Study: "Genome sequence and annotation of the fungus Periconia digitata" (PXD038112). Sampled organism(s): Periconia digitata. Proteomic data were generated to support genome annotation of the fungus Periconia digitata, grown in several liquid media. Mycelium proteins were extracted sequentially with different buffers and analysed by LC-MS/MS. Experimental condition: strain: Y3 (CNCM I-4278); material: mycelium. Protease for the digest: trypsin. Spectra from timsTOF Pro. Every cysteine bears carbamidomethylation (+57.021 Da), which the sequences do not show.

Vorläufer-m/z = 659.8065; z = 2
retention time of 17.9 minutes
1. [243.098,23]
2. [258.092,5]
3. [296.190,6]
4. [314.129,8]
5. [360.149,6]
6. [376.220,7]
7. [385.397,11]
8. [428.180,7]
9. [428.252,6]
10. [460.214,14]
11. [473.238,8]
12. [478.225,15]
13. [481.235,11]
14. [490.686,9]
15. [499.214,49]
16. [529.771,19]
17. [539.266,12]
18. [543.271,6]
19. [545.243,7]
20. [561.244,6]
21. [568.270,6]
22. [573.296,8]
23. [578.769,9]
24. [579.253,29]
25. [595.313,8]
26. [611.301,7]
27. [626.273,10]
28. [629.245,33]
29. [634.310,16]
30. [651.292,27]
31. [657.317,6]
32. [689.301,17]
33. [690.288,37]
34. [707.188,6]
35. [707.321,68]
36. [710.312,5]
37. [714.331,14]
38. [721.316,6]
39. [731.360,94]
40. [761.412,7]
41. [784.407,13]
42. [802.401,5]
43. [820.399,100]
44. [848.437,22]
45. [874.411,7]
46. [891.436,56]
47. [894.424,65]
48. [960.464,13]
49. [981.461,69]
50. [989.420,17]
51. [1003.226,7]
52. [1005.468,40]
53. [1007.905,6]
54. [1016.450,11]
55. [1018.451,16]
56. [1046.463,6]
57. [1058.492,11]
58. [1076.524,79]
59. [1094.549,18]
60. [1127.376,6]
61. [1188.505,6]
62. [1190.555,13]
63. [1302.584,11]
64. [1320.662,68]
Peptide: [Acetyl]-AEANAIQETDSK
Conf.: 0.99
Modifications: acetylation on the N-terminus | Formula: C53H87N15O24 | Share of listed intensity explained: 43% | Backbone bonds with an ion: 6 of 11 | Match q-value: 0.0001 | Protein's organism: Periconia digitata | Measured neutral mass: 1317.598 Da | Residues whose order the peaks leave open: A1-E2, E8-K12
Fragment matches:
243.098: b2
314.129: b3
428.180: b4
499.214: b5
561.244: y5-H2O
579.253: y5
651.292: p-NH3(2+)
689.301: y6-H2O
690.288: y6-NH3
707.321: y6
802.401: y7-H2O
820.399: y7
874.411: y8-NH3
891.436: y8
1005.468: y9
1058.492: y10-H2O
1076.524: y10